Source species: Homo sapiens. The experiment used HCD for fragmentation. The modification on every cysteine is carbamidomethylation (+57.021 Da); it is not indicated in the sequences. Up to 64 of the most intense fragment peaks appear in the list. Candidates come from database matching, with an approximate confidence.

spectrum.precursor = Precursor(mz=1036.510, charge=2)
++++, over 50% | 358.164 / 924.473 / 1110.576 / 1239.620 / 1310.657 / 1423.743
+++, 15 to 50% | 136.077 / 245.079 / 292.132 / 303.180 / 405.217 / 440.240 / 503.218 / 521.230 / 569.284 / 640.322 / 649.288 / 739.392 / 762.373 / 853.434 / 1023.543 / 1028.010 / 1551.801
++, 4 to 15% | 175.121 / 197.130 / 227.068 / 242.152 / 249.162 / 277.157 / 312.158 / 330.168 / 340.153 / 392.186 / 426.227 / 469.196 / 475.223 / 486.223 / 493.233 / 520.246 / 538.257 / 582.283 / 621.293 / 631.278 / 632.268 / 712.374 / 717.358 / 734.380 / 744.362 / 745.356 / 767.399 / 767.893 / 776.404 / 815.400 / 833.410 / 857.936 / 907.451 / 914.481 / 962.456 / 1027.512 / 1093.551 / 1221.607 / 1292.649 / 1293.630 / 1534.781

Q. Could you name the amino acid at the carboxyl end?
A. It is arginine (R).

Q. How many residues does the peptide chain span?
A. Number of residues: 18.

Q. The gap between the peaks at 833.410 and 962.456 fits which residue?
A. The match is glutamate (E): gap 129.046, residue mass 129.043.

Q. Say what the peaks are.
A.
  136.08 imm Y
  175.12 y(1)+
  227.07 b(2)-H2O+
  242.15 internal-QL
  245.08 b(2)+
  249.16 internal-LY-CO
  277.16 internal-LY
  292.13 internal-YQ
  303.18 y(2)+
  330.17 a(3)+
  340.15 b(3)-H2O+
  358.16 b(3)+
  392.19 internal-DLY
  405.22 internal-LYQ
  440.24 y(3)+
  493.23 a(4)+
  503.22 b(4)-H2O+
  520.25 internal-DLYQ
  521.23 b(4)+
  569.28 y(4)+
  621.29 a(5)+
  631.28 b(5)-H2O+
  632.27 b(5)-NH3+
  640.32 y(5)+
  649.29 b(5)+
  712.37 y(13)++
  734.38 a(6)+
  739.39 y(6)+
  744.36 b(6)-H2O+
  762.37 b(6)+
  767.40 y(14)-H2O++
  767.89 y(14)-NH3++
  776.40 y(14)++
  815.40 b(7)-H2O+
  833.41 b(7)+
  853.43 y(7)+
  857.94 y(15)++
  907.45 y(8)-NH3+
  914.48 y(16)++
  924.47 y(8)+
  962.46 b(8)+
  1023.54 y(9)+
  1027.51 precursor-H2O++
  1028.01 precursor-NH3++
  1093.55 y(10)-NH3+
  1110.58 y(10)+
  1221.61 y(11)-H2O+
  1239.62 y(11)+
  1292.65 y(12)-H2O+
  1293.63 y(12)-NH3+
  1310.66 y(12)+
  1423.74 y(13)+
  1534.78 y(14)-NH3+
  1551.80 y(14)+

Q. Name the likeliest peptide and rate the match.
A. Q(+0.98)DLYQLAESVANVAEHQR, probability 99%